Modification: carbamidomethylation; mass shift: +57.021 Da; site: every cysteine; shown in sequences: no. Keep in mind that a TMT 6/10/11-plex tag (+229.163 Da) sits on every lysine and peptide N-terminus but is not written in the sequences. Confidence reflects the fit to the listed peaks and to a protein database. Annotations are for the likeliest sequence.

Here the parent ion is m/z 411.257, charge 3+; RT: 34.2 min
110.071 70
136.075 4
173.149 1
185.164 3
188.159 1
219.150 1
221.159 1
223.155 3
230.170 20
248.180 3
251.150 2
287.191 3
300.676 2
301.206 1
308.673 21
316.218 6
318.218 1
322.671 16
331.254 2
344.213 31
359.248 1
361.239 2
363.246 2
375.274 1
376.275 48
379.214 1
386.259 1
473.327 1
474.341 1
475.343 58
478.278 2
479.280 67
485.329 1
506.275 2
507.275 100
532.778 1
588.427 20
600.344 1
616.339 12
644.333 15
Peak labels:
m/z 376.275: y1 +K
m/z 475.343: y2 +V
m/z 588.427: y3 +L
m/z 363.246: y4++ +H
m/z 287.191: b1 +G
m/z 344.213: b2 +G
m/z 507.275: b3 +Y
m/z 644.333: b4 +H
m/z 322.671: b4++
m/z 379.214: b5++ +L
m/z 359.248: y1-NH3
m/z 316.218: a2
m/z 479.280: a3
m/z 616.339: a4
m/z 223.155: HL-CO internal
m/z 251.150: HL internal
m/z 110.071: immonium H
m/z 136.075: immonium Y
m/z 230.170: tag ion
Candidates, best first: {"GGYHLVK": "almost certain"}
Mods: only the fixed ones
Chemical formula: C52[13C]8H96N12[15N]2O13
Matched intensity: 91%
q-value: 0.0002
Observed mass: 1230.749 Da
Order taken from the database: none

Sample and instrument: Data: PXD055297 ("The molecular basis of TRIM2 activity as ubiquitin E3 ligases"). The study's record names Homo sapiens and Mus musculus. The sample: method: TMT isobaric labelling, high pH reversed-phase fractionation, nanoLC-MS/MS DDA; fraction: fraction 3. The digest was prepared with trypsin. Ions fragmented via HCD.